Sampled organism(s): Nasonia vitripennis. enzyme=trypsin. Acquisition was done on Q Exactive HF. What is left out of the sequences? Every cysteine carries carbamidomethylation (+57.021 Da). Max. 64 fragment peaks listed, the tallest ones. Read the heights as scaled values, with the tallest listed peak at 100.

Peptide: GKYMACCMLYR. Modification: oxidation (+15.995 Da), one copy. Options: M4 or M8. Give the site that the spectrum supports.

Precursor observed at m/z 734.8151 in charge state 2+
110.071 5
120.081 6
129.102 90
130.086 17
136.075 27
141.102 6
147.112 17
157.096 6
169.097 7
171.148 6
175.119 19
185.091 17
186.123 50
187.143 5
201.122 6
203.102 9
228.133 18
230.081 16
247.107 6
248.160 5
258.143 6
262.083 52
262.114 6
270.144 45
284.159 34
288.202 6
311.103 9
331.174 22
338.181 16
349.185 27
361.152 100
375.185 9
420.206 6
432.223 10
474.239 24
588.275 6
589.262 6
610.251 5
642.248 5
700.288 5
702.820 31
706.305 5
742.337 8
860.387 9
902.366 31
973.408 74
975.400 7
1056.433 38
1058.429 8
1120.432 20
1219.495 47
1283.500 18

Site = M4; peptide = GKYM(ox)ACCMLYR. The ion evidence from y5 at 742.337, y6 at 902.366 and y7 at 973.408 matches a modified M4 and not a modification on M8.

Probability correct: 0.99
Peaks accounted for:
136.08  Y immonium
169.10  b2-NH3
175.12  y1
186.12  b2
331.17  b3-H2O
338.18  y2
349.19  b3
432.22  b4-CH4SO
610.25  y9-CH4SO++
642.25  y9++
706.31  y10++
742.34  y5
902.37  y6
973.41  y7
1056.43  y8-CH4SO
1120.43  y8
1219.50  y9-CH4SO
1283.50  y9